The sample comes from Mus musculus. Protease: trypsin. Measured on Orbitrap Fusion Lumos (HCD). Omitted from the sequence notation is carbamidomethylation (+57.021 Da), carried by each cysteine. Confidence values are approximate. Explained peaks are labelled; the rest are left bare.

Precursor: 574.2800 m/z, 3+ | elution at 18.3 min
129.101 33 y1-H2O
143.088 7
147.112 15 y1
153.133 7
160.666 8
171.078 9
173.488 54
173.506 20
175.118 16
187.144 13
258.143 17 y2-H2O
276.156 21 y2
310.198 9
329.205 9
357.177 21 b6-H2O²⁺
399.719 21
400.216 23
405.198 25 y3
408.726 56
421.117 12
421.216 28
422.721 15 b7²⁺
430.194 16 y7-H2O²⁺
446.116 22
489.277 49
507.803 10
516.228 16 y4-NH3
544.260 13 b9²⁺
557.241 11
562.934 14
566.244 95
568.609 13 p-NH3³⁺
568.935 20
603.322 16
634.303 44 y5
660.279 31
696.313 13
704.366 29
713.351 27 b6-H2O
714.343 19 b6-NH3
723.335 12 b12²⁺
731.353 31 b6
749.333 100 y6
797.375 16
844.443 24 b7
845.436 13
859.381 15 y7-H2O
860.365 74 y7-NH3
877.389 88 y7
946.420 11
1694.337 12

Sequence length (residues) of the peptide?
Its length is 14 residues.

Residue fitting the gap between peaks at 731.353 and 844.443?
Spacing 113.090 -> leucine or isoleucine (L/I), residue mass 113.084.

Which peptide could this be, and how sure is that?
KDKEETIQDTQEEK, probability 99%